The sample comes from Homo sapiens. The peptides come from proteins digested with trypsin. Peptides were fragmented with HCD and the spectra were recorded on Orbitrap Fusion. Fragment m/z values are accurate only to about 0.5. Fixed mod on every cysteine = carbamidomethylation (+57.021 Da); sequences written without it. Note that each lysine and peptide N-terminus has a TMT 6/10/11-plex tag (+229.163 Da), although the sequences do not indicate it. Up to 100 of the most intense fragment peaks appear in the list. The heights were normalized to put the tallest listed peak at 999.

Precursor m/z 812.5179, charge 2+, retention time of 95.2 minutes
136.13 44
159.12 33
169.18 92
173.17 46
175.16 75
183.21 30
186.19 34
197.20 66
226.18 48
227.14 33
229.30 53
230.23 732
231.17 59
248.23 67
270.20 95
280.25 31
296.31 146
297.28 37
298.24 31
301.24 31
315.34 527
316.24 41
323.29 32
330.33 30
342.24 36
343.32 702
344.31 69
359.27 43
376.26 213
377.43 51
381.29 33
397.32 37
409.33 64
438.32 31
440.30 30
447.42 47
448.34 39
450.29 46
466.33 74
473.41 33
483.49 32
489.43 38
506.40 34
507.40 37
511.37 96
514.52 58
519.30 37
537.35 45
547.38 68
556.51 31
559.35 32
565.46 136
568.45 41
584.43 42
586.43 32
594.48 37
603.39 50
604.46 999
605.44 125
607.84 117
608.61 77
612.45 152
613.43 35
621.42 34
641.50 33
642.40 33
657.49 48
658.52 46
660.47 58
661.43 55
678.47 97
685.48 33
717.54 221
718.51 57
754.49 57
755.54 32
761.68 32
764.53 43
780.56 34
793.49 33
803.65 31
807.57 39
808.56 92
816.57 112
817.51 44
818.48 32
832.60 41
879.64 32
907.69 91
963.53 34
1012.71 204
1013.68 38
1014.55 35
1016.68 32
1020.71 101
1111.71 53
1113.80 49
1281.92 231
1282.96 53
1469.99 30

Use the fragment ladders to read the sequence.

The neutral mass is 1623.021 Da for the 2+ precursor at m/z 812.5179.

Start at 19.018 (water plus a proton) and follow the y series from the C-terminus:
y1 376.26: +357.24 = K(+229.16)
y2 507.40: +131.14 = M
y3 604.46: +97.06 = P
y4 717.54: +113.08 = L/I
y5 816.57: +99.03 = V
y7 1012.71: +196.14 = a gap, perhaps P + V
y8 1113.80: +101.09 = T
y10 1281.92: +168.12 = a gap, perhaps A + P
Subtract the last y ion from the whole peptide (MH+): 342.11 = L/I with the terminal +229.16

b series, N-terminal residue first, counted from a proton (1.007):
b1 343.32: +342.31 = L/I with the terminal +229.16
b2 440.30: +96.98 = P
b3 511.37: +71.07 = A
b4 612.45: +101.08 = T
b6 808.56: +196.11 = a gap, perhaps P + V
b7 907.69: +99.13 = V
b8 1020.71: +113.02 = L/I
How far from the last b ion to MH+ minus water? 585.31 = residues not identified by this step

Reading, N- to C-terminus: LPAT{196.11}VLPMK (unresolved stretches are given as masses). L stands for leucine or isoleucine, which have the same mass.

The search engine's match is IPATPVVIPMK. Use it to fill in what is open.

196.11 = PV (calculated 196.121)
Total: 1623.020 Da calculated, 1623.021 Da from the precursor.

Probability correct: 0.99
Matched peaks:
604.46: y3
343.32: b1
315.34: a1
1281.92: y10
717.54: y4
376.26: y1
1012.71: y7
612.45: b4
605.44: y3+i
816.57: y5
1020.71: b8
511.37: b3
808.56: b6
907.69: b7
718.51: y4+i
1282.96: y10+i
377.43: y1+i
1113.80: y8
817.51: y5+i
359.27: y1-NH3
584.43: a4
489.43: y2-H2O
1013.68: y7+i
507.40: y2
594.48: b4-H2O
613.43: b4+i
780.56: a6
641.50: y10^2
586.43: y3-H2O
483.49: a3
879.64: a7
440.30: b2